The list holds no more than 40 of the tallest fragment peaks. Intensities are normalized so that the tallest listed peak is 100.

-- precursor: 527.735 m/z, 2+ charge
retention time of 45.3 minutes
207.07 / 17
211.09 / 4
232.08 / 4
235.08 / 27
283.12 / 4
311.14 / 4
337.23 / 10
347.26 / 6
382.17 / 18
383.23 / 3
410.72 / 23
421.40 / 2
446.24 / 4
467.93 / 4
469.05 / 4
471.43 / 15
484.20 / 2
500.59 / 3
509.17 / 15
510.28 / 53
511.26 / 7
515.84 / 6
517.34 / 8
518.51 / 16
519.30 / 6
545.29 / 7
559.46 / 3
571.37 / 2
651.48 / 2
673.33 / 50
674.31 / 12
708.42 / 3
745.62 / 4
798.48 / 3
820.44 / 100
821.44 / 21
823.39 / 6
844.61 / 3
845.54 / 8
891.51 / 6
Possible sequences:
1) YAFYYDGR (near certain)
Modified residues: none
Molecular formula: C51H63N11O14
Calculated monoisotopic mass: 1053.4556 Da
Backbone bonds with an ion: 6 of 7
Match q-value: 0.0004
Taxon: Butyrivibrio fibrisolvens
Order not fixed by the main ion series: G7-R8
Peaks accounted for:
207.07,a2
232.08,y2
235.08,b2
337.23,y5++
347.26,y3
382.17,b3
383.23,b3 iso1
410.72,y6++
446.24,y7++
510.28,y4
511.26,y4 iso1
517.34,a4
518.51,precursor-H2O++
545.29,b4
673.33,y5
674.31,y5 iso1
708.42,b5
820.44,y6
821.44,y6 iso1
823.39,b6
891.51,y7

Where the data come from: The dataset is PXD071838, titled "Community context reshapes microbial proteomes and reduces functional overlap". Digestion of the proteins employed trypsin. The peptide ions were fragmented by CID. Fragment m/z values are accurate only to about 0.5.